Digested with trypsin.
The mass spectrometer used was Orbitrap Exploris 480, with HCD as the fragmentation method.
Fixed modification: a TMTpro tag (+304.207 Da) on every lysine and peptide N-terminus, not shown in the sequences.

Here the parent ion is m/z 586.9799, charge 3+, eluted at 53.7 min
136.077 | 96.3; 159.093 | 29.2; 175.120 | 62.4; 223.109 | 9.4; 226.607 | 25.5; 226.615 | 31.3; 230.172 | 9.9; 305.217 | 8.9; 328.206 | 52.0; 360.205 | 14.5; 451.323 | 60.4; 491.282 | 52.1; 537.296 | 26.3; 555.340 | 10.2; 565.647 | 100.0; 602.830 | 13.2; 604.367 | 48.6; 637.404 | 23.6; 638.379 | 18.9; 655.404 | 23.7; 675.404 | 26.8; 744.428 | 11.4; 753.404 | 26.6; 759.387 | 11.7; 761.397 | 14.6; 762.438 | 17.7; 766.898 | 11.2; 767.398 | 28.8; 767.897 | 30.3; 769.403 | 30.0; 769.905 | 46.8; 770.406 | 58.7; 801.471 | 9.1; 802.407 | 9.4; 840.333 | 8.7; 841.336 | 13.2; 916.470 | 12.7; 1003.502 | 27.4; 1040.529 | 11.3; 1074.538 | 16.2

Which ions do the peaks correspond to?
y1+ +R (175.120); y5++ (360.205); b2+ +GE (491.282); b3+ +L (604.367); b4+ +A (675.404); b5+ +S (762.438); b7+ +YD (1040.529); y4-NH3+ (555.340); y5-CH4SO+ (655.404); y5-CH4SO++ (328.206); b5-H2O+ (744.428); prec-CH4SO+++ (565.647); Imm-Y (136.077); whole tag (305.217)

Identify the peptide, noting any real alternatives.
GELASYDM[Oxidation]QLRR
Posterior probability: 99%
Close rivals: none

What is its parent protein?
Isocitrate dehydrogenase [NAD] subunit, mitochondrial (Idh3b, Q91VA7), residues 122 to 133.

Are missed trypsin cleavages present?
Missed cleavages: 1; C-terminal to R11.

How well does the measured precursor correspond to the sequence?
Since the calculated m/z is 586.9758, the error works out to +7.0 ppm.

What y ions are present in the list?
y1 and y5.